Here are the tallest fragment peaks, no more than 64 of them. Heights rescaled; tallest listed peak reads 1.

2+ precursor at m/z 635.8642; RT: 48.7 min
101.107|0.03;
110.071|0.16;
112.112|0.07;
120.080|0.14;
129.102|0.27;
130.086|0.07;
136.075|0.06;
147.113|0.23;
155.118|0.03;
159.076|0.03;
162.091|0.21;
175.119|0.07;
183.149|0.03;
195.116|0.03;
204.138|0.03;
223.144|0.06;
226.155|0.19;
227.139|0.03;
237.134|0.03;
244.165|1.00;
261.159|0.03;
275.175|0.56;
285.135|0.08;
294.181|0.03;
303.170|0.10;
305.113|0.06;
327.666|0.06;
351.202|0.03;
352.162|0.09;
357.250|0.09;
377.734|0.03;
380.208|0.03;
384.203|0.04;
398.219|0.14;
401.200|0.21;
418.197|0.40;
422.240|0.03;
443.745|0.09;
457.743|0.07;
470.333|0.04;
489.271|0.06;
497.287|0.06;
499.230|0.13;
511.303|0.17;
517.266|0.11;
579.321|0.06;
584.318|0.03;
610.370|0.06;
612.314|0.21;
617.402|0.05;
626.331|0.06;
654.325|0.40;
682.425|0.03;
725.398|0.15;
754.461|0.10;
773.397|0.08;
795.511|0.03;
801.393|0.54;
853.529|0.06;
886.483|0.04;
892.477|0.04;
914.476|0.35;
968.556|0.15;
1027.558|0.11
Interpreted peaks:
147.113,y1
244.165,y2
357.250,y3
470.333,y4
617.402,y5
754.461,y6
377.734,y6(2+)
853.529,y7
968.556,y8
303.170,b2
418.197,b3
517.266,b4
654.325,b5
327.666,b5(2+)
801.393,b6
401.200,b6(2+)
914.476,b7
457.743,b7(2+)
1027.558,b8
129.102,y1-H2O
130.086,y1-NH3
226.155,y2-H2O
227.139,y2-NH3
112.112,a1
275.175,a2
489.271,a4
626.331,a5
773.397,a6
886.483,a7
237.134,VH internal
261.159,FI internal
285.135,HF internal
352.162,DVH internal
384.203,VHF internal
398.219,HFI internal
497.287,VHFI internal
499.230,DVHF internal
511.303,HFII internal
101.107,imm. K
110.071,imm. H
120.080,imm. F
136.075,imm. Y
Best candidate: [Delta:H(2)C(2)]-LYDVHFIIPK
Match probability: 0.85
Other contenders: nothing close
Modifications: an acetaldehyde adduct on the N-terminus | Theoretical neutral mass: 1269.7121 Da | Precursor error: +1.3 ppm | Precursor neutral mass: 1269.714 Da | Stretches of unproven order: L1-Y2

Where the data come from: The sample analysed here came from Prevotella intermedia ATCC 25611 = DSM 20706. Experimental condition: strain: ATCC 25611; medium: brain-heart infusion and tryptic soy broth with hemin, vitamin K and cysteine; time: 24 h growth. The sample was digested using trypsin. For these measurements the instrument was Orbitrap Fusion Lumos.